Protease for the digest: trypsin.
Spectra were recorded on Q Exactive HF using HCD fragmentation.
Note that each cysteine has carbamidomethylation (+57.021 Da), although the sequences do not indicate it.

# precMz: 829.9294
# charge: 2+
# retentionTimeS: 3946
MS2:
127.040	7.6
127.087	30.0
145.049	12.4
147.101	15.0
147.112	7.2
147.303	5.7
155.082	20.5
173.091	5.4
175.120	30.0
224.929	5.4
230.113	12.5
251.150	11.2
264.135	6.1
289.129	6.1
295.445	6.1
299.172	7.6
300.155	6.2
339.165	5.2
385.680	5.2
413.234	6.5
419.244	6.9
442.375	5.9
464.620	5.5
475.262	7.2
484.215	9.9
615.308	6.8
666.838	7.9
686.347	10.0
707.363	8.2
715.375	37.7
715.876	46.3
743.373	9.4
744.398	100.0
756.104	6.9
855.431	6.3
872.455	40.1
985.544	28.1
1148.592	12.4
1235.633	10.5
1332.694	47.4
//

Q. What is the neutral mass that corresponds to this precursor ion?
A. In daltons, 1657.844, from (m/z − 1.00728) × 2.

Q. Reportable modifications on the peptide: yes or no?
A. Modifications to report: none.

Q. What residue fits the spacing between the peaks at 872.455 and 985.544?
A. Difference 113.089, in line with leucine or isoleucine (L/I) (residue mass 113.084).

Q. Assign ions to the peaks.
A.
| m/z | ion |
|---|---|
| 744.398 | y8 |
| 1332.694 | y13 |
| 715.876 | y14²⁺ 13C |
| 872.455 | y9 |
| 715.375 | y14²⁺ |
| 175.120 | y1 |
| 985.544 | y10 |
| 155.082 | b2-H2O |
| 230.113 | b3 |
| 1148.592 | y11 |
| 1235.633 | y12 |
| 686.347 | int(PPSYLQ) |
| 666.838 | y13²⁺ |
| 475.262 | y5 |
| 855.431 | y9-NH3 |
| 173.091 | b2 |
| 339.165 | int(GPPS) |

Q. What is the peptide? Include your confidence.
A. TAGPPSYLQPTASAAAR (0.99)

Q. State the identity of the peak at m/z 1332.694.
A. The signal at m/z 1332.694 is annotated y13: the last 13 residues (PSYLQPTASAAAR), charge 1+.

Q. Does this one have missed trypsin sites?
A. None.